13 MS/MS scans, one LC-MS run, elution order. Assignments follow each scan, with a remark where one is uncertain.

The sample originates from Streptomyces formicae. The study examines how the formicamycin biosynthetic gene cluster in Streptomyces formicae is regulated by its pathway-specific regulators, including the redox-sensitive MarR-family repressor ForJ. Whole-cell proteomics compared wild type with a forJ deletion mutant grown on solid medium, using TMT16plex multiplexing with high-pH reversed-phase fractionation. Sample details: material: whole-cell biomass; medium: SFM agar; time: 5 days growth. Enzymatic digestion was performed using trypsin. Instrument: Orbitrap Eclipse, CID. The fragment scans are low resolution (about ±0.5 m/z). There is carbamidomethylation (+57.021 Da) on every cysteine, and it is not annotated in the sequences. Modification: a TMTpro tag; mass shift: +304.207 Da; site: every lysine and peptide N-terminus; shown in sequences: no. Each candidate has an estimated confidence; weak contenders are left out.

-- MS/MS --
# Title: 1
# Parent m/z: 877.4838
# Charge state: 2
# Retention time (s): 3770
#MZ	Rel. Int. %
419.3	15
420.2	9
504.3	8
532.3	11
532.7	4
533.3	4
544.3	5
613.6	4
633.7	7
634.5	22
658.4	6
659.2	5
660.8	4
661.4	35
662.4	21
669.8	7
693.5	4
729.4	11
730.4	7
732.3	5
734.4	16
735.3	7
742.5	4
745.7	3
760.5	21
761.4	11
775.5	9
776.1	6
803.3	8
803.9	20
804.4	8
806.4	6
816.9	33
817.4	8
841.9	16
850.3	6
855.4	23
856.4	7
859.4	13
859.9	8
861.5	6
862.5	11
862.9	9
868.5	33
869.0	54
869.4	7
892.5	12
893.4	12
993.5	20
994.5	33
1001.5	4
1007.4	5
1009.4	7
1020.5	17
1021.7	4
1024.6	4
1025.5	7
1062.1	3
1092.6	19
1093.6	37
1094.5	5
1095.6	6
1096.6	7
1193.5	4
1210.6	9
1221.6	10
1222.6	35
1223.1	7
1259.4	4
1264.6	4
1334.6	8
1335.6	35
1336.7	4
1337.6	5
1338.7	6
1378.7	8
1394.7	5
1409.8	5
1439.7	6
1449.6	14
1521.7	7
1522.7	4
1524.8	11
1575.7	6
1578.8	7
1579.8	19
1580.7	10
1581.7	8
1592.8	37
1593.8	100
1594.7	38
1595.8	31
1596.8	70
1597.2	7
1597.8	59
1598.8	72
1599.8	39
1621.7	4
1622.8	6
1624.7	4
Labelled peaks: {"544.3": "y6", "893.4": "y9", "994.5": "y10", "1093.6": "y11", "1222.6": "y12", "1335.6": "y13", "419.3": "b1", "532.3": "b2", "661.4": "b3", "760.5": "b4", "861.5": "b5", "1024.6": "b6", "1095.6": "b7", "1210.6": "b8", "1338.7": "b10", "1409.8": "b11", "1579.8": "b13", "742.5": "b4-H2O", "1193.5": "b8-NH3", "504.3": "a2", "868.5": "precursor-H2O++", "761.4": "b4 M+1", "1094.5": "y11 M+1", "1336.7": "y13 M+1", "1580.7": "b13 M+1"}
Best hit: NLEVTYAN[Deamidated]GAAAVR (75%); else NLEVTYANGAAAVR picked at isotope +1 (10%)
Deamidation and a 13C precursor both add about 1 Da.
From protein: Oligopeptide transport system permease protein OppB (KY5_5858c, A0A291QH86)

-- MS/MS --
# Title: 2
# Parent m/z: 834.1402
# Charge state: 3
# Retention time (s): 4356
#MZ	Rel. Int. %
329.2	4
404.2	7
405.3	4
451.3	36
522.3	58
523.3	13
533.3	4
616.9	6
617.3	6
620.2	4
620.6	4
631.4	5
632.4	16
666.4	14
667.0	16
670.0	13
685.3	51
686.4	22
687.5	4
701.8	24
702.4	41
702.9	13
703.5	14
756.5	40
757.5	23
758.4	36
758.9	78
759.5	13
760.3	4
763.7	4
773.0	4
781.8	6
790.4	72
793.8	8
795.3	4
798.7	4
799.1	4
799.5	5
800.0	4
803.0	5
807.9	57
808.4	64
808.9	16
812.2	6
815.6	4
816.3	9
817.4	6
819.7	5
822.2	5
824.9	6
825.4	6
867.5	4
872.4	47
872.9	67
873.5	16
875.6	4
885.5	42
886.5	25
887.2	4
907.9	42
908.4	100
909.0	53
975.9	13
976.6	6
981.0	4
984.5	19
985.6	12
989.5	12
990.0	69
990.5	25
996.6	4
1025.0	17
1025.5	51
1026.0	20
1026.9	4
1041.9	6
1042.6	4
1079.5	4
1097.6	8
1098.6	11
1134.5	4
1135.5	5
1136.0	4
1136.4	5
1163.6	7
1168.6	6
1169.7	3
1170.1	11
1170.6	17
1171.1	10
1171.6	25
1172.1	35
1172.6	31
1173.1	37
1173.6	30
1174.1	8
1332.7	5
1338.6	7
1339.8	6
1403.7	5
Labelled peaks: {"451.3": "y1", "522.3": "y2", "685.3": "y3", "756.5": "y4", "885.5": "y5", "984.5": "y6", "1097.6": "y7", "1168.6": "y8", "976.6": "b6", "616.9": "b8++", "666.4": "b9++", "702.4": "b10++", "758.9": "b11++", "808.4": "b12++", "872.9": "b13++", "908.4": "b14++", "990.0": "b15++", "1025.5": "b16++", "867.5": "y5-H2O", "523.3": "y2 M+1", "686.4": "y3 M+1", "757.5": "y4 M+1", "886.5": "y5 M+1", "985.6": "y6 M+1", "1169.7": "y8 M+1"}
Best hit: LTGRDEQQVALVEAYAK picked at isotope +1 (80%); else LTGRDEQQ[Deamidated]VALVEAYAK (10%); else LTGRDEQ[Deamidated]QVALVEAYAK (10%)
Deamidation and a 13C precursor both add about 1 Da.
From protein: Aconitate hydratase (KY5_6133, A0A291QHG3)

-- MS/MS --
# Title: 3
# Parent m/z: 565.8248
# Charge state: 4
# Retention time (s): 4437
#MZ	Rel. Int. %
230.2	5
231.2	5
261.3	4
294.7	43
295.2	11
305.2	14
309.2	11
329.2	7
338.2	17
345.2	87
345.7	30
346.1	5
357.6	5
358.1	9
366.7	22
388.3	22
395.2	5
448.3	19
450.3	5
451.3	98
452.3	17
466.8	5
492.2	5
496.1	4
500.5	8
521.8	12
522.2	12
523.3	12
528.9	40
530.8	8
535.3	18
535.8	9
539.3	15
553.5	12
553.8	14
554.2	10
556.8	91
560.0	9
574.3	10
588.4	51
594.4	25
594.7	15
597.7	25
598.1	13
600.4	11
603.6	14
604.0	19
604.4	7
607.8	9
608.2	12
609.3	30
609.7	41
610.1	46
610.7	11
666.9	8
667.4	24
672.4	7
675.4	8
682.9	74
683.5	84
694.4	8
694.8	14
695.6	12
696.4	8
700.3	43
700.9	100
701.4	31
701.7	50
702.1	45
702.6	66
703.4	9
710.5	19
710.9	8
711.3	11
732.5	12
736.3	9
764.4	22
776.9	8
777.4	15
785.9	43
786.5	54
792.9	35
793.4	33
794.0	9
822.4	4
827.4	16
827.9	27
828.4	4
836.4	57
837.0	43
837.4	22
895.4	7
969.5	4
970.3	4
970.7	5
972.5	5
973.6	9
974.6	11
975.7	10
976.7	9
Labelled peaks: {"451.3": "y1", "588.4": "y2", "675.4": "y3", "732.5": "y4", "895.4": "y5", "608.2": "y8++", "736.3": "y11++", "785.9": "y12++", "231.2": "b1++", "345.2": "b3++", "466.8": "b6++", "523.3": "b7++", "609.7": "b9++", "682.9": "b10++", "764.4": "b11++", "792.9": "b12++", "836.4": "b13++", "672.4": "b3-NH3", "574.3": "b2 or b8++", "452.3": "y1 M+1"}
Best hit: RIDVSGLTAFYGSHK picked at isotope +1 (99%)
PTMs: only the fixed ones; Formula: C90[13C]14H165N23[15N]4O28; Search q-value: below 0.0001; From protein: Phosphate transport ATP-binding protein PstB (KY5_3812, A0A291QAK4)

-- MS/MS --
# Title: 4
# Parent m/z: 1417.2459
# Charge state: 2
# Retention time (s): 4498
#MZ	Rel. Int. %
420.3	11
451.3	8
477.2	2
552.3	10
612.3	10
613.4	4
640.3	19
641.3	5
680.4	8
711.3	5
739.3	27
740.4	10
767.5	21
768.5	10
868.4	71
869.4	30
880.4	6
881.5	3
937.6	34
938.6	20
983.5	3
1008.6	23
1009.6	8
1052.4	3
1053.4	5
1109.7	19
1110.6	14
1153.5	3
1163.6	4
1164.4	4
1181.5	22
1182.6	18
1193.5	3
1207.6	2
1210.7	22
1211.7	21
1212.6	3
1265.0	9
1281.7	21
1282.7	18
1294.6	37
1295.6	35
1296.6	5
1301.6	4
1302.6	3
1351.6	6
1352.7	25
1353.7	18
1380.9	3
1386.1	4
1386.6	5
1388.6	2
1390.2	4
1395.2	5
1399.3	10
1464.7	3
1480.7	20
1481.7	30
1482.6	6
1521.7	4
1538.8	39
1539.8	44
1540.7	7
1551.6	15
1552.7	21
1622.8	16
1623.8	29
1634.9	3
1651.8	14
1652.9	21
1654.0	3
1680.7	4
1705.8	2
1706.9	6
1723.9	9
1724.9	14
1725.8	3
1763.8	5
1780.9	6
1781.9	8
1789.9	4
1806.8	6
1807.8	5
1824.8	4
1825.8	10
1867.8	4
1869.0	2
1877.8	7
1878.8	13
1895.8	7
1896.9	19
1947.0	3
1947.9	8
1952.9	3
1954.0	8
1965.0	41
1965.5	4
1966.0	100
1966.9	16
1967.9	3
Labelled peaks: {"451.3": "y1", "552.3": "y2", "680.4": "y3", "767.5": "y4", "880.4": "y5", "937.6": "y6", "1008.6": "y7", "1109.7": "y8", "1210.7": "y9", "1281.7": "y10", "1352.7": "y11", "1481.7": "y12", "1538.8": "y13", "1651.8": "y14", "1780.9": "y15", "1965.0": "y17", "420.3": "b1", "477.2": "b2", "640.3": "b3", "739.3": "b4", "868.4": "b5", "1052.4": "b7", "1181.5": "b8", "1294.6": "b9", "1351.6": "b10", "1480.7": "b11", "1551.6": "b12", "1622.8": "b13", "1723.9": "b14", "1824.8": "b15", "1895.8": "b16", "1952.9": "b17", "1464.7": "y12-NH3", "1634.9": "y14-NH3", "1763.8": "y15-NH3", "1947.0": "y17-H2O", "1947.9": "y17-NH3", "1163.6": "b8-H2O", "1705.8": "b14-H2O", "1806.8": "b15-H2O", "1877.8": "b16-H2O", "612.3": "a3", "711.3": "a4", "1153.5": "a8", "641.3": "b3 M+1", "740.4": "b4 M+1", "768.5": "y4 M+1", "869.4": "b5 M+1", "881.5": "y5 M+1", "938.6": "y6 M+1", "1009.6": "y7 M+1", "1110.6": "y8 M+1", "1182.6": "b8 M+1", "1211.7": "y9 M+1", "1282.7": "y10 M+1", "1295.6": "b9 M+1", "1353.7": "y11 M+1", "1482.6": "y12 M+1", "1539.8": "y13 M+1"}
Best hit: DGYVEPSEIGEAATTAGLSQTK picked at isotope +1 (99%)
PTMs: only the fixed ones; Formula: C110[13C]14H200N26[15N]4O44; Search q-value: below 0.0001; From protein: DUF3052 domain-containing protein (KY5_2446c, A0A291Q7R5)

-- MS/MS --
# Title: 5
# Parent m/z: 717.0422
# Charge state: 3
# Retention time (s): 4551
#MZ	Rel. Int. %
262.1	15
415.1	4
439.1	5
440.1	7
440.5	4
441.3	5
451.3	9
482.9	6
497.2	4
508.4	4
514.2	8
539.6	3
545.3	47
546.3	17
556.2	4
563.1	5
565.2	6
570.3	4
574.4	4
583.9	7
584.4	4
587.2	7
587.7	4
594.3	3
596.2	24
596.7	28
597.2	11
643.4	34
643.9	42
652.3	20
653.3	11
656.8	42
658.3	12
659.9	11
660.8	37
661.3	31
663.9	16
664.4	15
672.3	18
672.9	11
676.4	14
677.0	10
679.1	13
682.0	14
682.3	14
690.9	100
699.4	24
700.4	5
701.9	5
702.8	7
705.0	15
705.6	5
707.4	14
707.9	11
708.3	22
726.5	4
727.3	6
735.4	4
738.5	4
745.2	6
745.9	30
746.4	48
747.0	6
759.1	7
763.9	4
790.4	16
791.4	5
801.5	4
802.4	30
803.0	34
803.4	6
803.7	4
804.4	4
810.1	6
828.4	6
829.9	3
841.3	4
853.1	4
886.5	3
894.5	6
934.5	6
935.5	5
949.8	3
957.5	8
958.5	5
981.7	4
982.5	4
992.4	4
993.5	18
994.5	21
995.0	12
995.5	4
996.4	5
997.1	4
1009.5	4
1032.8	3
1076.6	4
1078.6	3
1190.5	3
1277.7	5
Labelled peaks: {"262.1": "y2", "545.3": "y5", "658.3": "y6", "828.4": "y8", "957.5": "y9", "1078.6": "b8", "596.7": "b9++", "660.8": "b10++", "745.9": "b12++", "802.4": "b13++", "677.0": "y13-H2O++", "958.5": "y9 M+1"}
Best hit: GSDTLDANLELGLPADSR picked at isotope +1 (65%)

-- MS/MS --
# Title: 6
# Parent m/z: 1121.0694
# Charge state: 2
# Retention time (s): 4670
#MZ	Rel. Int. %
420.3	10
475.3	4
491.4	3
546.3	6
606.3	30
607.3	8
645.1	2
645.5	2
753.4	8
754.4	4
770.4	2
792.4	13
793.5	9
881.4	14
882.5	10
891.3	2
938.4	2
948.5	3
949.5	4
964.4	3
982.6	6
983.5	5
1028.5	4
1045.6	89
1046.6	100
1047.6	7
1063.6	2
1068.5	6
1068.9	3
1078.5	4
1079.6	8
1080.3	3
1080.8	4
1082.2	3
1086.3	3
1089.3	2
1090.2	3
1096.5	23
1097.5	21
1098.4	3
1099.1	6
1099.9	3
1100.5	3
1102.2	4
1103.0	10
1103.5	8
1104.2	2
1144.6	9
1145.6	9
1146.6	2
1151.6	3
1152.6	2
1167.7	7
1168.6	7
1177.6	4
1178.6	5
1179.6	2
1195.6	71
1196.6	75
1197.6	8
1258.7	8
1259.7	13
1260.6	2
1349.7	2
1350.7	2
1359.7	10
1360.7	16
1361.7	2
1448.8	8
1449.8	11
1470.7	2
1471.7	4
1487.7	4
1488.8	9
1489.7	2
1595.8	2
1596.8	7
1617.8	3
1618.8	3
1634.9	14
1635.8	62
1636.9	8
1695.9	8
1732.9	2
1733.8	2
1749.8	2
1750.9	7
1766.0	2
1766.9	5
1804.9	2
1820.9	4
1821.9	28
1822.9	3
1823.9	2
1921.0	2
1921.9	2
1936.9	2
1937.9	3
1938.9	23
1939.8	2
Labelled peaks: {"475.3": "y5", "546.3": "y6", "645.5": "y7", "792.4": "y8", "948.5": "y10", "1045.6": "y11", "1144.6": "y12", "1259.7": "y13", "1360.7": "y14", "1488.8": "y15", "1635.8": "y16", "1750.9": "y17", "1821.9": "y18", "420.3": "b1", "491.4": "b2", "606.3": "b3", "753.4": "b4", "881.4": "b5", "982.6": "b6", "1097.5": "b7", "1196.6": "b8", "1350.7": "b10", "1449.8": "b11", "1596.8": "b12", "1695.9": "b13", "1766.9": "b14", "1823.9": "b15", "1938.9": "b16", "1028.5": "y11-NH3", "1470.7": "y15-H2O", "1471.7": "y15-NH3", "1617.8": "y16-H2O", "1732.9": "y17-H2O", "1804.9": "y18-NH3", "1079.6": "b7-H2O", "1178.6": "b8-H2O", "1749.8": "b14-NH3", "1921.0": "b16-H2O", "1168.6": "a8", "607.3": "b3 M+1", "754.4": "b4 M+1", "882.5": "b5 M+1", "1098.4": "b7 M+1", "1197.6": "b8 M+1", "1260.6": "y13 M+1", "1361.7": "y14 M+1", "1489.7": "y15 M+1", "1636.9": "y16 M+1", "1822.9": "y18 M+1", "1939.8": "b16 M+1"}
Best hit: DADFQTN[Deamidated]VPGVFVAGDAGR (70%); else DADFQTNVPGVFVAGDAGR picked at isotope +1 (15%)
Deamidation and a 13C precursor both add about 1 Da.
From protein: Glutamate synthase [NADPH] small chain (KY5_2000c, A0A291Q648)

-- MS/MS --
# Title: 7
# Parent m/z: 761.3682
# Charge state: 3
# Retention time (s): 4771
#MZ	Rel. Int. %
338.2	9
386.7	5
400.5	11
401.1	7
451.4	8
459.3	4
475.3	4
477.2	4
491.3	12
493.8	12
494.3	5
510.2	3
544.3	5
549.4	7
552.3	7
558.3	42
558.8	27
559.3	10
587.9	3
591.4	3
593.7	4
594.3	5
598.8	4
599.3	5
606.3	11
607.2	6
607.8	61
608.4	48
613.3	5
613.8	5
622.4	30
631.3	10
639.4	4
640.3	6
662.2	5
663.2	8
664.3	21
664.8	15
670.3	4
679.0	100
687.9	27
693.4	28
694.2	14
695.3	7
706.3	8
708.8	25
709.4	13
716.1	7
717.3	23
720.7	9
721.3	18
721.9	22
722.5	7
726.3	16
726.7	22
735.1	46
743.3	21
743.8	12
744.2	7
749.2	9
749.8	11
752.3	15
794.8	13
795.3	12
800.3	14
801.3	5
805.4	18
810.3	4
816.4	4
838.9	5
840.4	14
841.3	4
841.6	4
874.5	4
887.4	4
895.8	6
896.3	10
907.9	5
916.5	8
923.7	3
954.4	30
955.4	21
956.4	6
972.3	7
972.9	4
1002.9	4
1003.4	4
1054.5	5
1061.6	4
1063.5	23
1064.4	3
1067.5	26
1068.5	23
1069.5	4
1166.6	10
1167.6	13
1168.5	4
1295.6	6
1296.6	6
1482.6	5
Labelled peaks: {"338.2": "y2", "693.4": "y5", "840.4": "y6", "954.4": "y7", "1067.5": "y8", "1166.6": "y9", "1295.6": "y10", "896.3": "y14++", "491.3": "b2", "606.3": "b3", "663.2": "b4", "800.3": "b5", "493.8": "b6++", "558.3": "b7++", "607.8": "b8++", "664.3": "b9++", "721.3": "b10++", "794.8": "b11++", "694.2": "y5 M+1", "801.3": "b5 M+1", "841.3": "y6 M+1", "955.4": "y7 M+1", "1296.6": "y10 M+1"}
Best hit: ADN[Deamidated]GHWEVINFPEEYR picked at isotope +1 (90%)
PTMs: deamidation on N3; Formula: C97[13C]7H146N24[15N]2O32; From protein: Putative secreted protein (KY5_2989, A0A291Q938)

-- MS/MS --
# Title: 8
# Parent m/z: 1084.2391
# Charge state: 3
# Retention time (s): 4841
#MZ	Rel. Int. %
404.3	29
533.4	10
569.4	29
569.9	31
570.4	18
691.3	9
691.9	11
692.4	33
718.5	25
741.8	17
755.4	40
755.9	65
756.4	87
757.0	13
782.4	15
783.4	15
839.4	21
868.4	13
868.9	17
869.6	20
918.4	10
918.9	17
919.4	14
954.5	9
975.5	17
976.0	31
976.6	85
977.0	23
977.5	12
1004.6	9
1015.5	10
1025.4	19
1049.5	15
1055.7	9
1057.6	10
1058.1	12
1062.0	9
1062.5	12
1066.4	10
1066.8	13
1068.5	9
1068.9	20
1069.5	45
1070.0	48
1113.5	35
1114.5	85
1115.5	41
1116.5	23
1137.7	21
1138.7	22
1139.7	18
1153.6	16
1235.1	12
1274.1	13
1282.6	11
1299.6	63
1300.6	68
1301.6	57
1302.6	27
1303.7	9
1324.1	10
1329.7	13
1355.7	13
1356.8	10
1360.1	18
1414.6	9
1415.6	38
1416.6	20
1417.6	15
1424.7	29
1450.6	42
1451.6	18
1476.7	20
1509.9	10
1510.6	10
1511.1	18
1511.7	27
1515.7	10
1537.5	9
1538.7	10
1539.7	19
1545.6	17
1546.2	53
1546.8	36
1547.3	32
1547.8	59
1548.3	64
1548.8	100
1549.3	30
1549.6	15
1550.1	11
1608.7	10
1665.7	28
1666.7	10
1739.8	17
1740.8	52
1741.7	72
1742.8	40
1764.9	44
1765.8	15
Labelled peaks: {"782.4": "y8", "1113.5": "y11", "1299.6": "y13", "1414.6": "y14", "1739.8": "y17", "404.3": "b1", "533.4": "b2", "1137.7": "b5", "569.4": "b5++", "691.3": "b7++", "1509.9": "b8", "755.9": "b8++", "868.4": "b10++", "976.0": "b12++", "1004.6": "b13++", "1068.9": "b14++"}
Best hit: VEATKPFQPEVDGEPAYGAGGFAFR picked at isotope +2 (85%)
PTMs: only the fixed ones; Formula: C137[13C]14H224N32[15N]4O43; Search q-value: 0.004; From protein: Amino acid ABC transporter, periplasmic amino acid-binding protein (KY5_2972, A0A291Q865)

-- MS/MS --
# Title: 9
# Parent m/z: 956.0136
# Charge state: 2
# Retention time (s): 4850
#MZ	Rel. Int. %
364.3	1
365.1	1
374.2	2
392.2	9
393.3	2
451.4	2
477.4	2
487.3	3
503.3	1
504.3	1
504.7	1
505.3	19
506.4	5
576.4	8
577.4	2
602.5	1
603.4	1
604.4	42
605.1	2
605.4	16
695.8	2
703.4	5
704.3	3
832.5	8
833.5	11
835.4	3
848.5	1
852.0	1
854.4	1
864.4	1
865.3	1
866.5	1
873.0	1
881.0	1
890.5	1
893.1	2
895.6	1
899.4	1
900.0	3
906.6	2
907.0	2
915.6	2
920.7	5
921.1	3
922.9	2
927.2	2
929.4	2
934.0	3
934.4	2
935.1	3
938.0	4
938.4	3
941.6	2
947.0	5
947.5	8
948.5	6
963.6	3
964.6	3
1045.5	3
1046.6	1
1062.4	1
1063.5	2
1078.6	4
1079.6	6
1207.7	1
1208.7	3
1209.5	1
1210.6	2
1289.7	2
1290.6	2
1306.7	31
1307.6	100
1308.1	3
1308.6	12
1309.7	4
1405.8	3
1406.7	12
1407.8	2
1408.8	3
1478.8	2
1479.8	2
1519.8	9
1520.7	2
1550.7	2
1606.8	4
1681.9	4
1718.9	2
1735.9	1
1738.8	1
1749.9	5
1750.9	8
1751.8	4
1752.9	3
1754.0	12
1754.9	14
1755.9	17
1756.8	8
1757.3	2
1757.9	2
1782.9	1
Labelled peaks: {"503.3": "y5", "832.5": "y8", "947.5": "y9", "1306.7": "y12", "1405.8": "y13", "392.2": "b1", "505.3": "b2", "604.4": "b3", "963.6": "b6", "1078.6": "b7", "1478.8": "b11", "1735.9": "b14", "929.4": "y9-H2O", "1045.5": "y10-NH3", "487.3": "b2-H2O", "1718.9": "b14-NH3", "477.4": "a2", "576.4": "a3", "393.3": "b1 M+1", "506.4": "b2 M+1", "948.5": "y9 M+1", "1046.6": "y10-NH3 M+1"}
Best hit: SLVPFDDETVAASVR picked at isotope +1 (99%)
PTMs: only the fixed ones; Formula: C78[13C]7H137N19[15N]2O28; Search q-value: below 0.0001; From protein: 3-methyl-2-oxobutanoate dehydrogenase (2-methylpropanoyl-transferring) (KY5_4121, A0A291QBQ8)

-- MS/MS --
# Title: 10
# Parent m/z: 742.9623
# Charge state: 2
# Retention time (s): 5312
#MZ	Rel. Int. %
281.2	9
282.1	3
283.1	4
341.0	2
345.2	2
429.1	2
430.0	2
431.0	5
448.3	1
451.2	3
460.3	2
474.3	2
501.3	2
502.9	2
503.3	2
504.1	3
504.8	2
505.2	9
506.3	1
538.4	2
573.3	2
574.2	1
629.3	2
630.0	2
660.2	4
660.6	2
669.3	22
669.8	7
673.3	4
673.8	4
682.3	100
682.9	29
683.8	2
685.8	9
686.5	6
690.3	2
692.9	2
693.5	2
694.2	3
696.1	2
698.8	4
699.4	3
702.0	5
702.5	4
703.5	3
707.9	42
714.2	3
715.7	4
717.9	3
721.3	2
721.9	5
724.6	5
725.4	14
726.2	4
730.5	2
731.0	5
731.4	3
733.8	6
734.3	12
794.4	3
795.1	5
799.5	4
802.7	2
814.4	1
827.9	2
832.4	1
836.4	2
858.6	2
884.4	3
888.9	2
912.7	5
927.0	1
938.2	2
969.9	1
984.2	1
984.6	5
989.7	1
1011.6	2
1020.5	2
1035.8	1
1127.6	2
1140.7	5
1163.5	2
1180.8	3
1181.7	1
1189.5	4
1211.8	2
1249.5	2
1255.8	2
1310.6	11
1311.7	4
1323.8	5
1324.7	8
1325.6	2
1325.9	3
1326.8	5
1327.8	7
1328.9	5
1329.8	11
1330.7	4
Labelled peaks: {"345.2": "y3", "474.3": "y4", "573.3": "y5", "984.6": "y9", "912.7": "b6", "1011.6": "b7", "1140.7": "b8", "1211.8": "b9", "669.3": "b4-NH3 or y6-NH3", "734.3": "precursor-H2O++"}
Best hit: PVGQLLVEAVR (75%)

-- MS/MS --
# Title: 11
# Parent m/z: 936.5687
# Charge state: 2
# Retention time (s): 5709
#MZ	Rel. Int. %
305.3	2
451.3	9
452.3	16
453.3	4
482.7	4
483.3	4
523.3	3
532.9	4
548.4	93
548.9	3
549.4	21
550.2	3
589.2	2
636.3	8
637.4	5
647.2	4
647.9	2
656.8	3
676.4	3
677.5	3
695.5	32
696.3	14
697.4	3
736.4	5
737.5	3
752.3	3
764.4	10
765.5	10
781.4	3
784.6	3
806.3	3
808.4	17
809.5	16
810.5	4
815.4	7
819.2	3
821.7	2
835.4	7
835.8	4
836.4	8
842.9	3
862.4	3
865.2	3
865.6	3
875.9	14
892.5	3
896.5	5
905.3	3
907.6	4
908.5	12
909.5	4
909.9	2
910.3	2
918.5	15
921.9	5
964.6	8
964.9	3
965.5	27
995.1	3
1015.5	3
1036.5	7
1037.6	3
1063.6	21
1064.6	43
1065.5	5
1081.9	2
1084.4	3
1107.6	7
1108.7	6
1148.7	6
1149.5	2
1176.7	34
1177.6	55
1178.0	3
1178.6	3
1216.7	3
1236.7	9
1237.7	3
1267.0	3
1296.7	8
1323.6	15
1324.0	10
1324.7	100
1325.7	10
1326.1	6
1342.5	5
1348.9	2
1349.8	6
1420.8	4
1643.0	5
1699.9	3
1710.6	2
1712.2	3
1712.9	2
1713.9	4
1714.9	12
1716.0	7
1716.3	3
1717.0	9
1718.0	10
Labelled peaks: {"451.3": "y1", "548.4": "y2", "695.5": "y3", "808.4": "y4", "907.6": "y5", "1107.6": "y7", "1348.9": "y9", "452.3": "b1", "523.3": "b2", "764.4": "b4", "835.4": "b5", "964.6": "b6", "1063.6": "b7", "1176.7": "b8", "1323.6": "b9", "1420.8": "b10", "736.4": "a4", "1148.7": "a8", "453.3": "b1 M+1", "696.3": "y3 M+1"}
Best hit: FALQAEVLFPK picked at isotope +1 (70%); else FALQ[Deamidated]AEVLFPK (30%)
Deamidation and a 13C precursor both add about 1 Da.
From protein: OmpA-like domain-containing protein (KY5_5146, A0A291QFB2)

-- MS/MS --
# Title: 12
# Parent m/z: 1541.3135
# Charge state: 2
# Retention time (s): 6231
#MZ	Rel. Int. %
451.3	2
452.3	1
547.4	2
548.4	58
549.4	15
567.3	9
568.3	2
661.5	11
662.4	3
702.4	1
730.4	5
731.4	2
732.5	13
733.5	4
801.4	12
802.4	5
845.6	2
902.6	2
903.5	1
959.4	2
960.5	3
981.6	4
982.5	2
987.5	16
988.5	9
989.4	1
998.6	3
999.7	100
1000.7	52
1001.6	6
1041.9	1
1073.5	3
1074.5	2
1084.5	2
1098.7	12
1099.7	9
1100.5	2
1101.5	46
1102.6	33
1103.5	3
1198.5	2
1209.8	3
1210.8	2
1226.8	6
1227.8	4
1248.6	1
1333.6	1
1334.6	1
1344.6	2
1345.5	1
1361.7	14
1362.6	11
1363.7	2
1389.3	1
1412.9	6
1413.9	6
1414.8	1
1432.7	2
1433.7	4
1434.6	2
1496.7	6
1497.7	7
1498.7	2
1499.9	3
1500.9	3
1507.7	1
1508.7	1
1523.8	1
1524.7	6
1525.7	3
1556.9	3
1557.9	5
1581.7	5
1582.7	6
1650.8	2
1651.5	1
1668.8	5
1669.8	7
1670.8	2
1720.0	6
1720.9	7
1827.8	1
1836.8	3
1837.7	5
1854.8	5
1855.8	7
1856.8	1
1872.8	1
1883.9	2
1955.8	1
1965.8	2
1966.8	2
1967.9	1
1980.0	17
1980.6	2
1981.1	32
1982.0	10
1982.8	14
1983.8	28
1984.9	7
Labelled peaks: {"451.3": "y1", "548.4": "y2", "661.5": "y3", "732.5": "y4", "845.6": "y5", "902.6": "y6", "999.7": "y7", "1098.7": "y8", "1226.8": "y9", "1412.9": "y10", "1499.9": "y11", "1556.9": "y12", "1720.0": "y13", "1980.0": "y15", "567.3": "b2", "730.4": "b3", "801.4": "b4", "987.5": "b5", "1101.5": "b6", "1198.5": "b7", "1361.7": "b8", "1524.7": "b9", "1581.7": "b10", "1668.8": "b11", "1854.8": "b12", "1982.8": "b13", "1209.8": "y9-NH3", "1084.5": "b6-NH3", "1344.6": "b8-NH3", "1507.7": "b9-NH3", "1650.8": "b11-H2O", "1836.8": "b12-H2O", "959.4": "a5", "1073.5": "a6", "1496.7": "a9", "568.3": "b2 M+1", "662.4": "y3 M+1", "731.4": "b3 M+1", "733.5": "y4 M+1", "802.4": "b4 M+1", "903.5": "y6 M+1", "988.5": "b5 M+1", "1000.7": "y7 M+1", "1099.7": "y8 M+1", "1102.6": "b6 M+1", "1210.8": "y9-NH3 M+1", "1227.8": "y9 M+1", "1345.5": "b8-NH3 M+1", "1362.6": "b8 M+1", "1413.9": "y10 M+1", "1500.9": "y11 M+1", "1508.7": "b9-NH3 M+1", "1525.7": "b9 M+1", "1720.9": "y13 M+1"}
Best hit: FDYAWNPYYGSWQVPGIALPK picked at isotope +1 (98%)
PTMs: only the fixed ones; Formula: C138[13C]14H212N28[15N]4O36; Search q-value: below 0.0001; From protein: GH18 domain-containing protein (KY5_6635, A0A291QJM9)

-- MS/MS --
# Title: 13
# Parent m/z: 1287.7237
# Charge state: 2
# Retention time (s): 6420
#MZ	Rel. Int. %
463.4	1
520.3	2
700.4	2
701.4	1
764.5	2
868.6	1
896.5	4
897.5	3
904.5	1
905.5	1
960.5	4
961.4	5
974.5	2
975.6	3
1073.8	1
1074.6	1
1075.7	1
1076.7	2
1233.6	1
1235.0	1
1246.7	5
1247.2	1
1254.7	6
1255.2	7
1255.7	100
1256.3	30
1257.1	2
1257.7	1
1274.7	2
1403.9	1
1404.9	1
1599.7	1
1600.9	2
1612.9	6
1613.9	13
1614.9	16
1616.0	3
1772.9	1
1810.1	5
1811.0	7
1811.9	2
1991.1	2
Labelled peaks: {"974.5": "y10", "1612.9": "y16", "520.3": "b3", "960.5": "b7", "1255.7": "y13-H2O"}
Best hit: TGGPM[Oxidation]PVPLESLVATTAATLAVR picked at isotope +2 (90%)
PTMs: oxidation on M5; Formula: C107[13C]7H195N27[15N]2O35S; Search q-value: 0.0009; From protein: Myo-inositol 2-dehydrogenase (KY5_0161c, A0A291Q0G0)